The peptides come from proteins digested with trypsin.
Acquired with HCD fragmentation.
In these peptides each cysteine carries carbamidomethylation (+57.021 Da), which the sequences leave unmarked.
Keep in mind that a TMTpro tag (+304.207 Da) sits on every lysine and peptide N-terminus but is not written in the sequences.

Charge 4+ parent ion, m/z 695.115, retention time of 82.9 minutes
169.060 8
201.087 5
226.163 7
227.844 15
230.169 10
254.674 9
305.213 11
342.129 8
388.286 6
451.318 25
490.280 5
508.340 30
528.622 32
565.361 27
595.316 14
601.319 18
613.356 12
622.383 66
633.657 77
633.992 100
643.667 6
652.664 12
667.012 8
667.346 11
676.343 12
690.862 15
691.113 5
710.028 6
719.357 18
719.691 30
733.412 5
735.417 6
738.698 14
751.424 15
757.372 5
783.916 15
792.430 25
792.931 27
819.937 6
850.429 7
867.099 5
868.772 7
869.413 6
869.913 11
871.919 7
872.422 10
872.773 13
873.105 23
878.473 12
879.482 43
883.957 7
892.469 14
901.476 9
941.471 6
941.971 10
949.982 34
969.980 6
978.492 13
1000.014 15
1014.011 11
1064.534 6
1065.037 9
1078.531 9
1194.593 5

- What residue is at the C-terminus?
  K, that is, lysine.

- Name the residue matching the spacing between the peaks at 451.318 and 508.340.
  It works out to 57.022, which fits glycine (G) (residue mass 57.021).

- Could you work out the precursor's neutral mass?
  M = (m/z − 1.00728) × 4 = 2776.431 Da.

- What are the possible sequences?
  RLQQQQRPEDAEDGAEGGGK - 99%

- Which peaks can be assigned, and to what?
  b13 3+ M+1 633.992 | b13 3+ 633.657 | y4 622.383 | y7 879.482 | b13 2+ 949.982 | b10 3+ 528.622 | y2 508.340 | b16 3+ M+1 719.691 | b10 2+ M+1 792.931 | y3 565.361 | b10 2+ 792.430 | y1 451.318 | b16 3+ 719.357 | b10-NH3 2+ 783.916 | precursor-NH3 4+ 690.862 | y5 751.424 | b12 2+ 892.469 | b12 3+ 595.316 | b14 2+ 978.492 | b14 3+ 652.664 | b15 3+ 676.343 | b7-NH3 2+ 613.356 | b15 2+ 1014.011 | whole tag 305.213 | b13-NH3 2+ M+1 941.971 | b16 2+ 1078.531 | y2 2+ 254.674 | internal-PED 342.129 | y1 2+ 226.163 | b12-NH3 2+ 883.957 | b13-NH3 2+ 941.471 | b14-NH3 2+ 969.980 | internal-AE 201.087 | b9 3+ 490.280 | b18 3+ 757.372 | precursor-NH3 4+ M+1 691.113 | y5-H2O 733.412 | y10 1194.593

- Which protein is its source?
  RNA cytosine C(5)-methyltransferase NSUN2 (NSUN2, Q08J23), residues 9 to 28.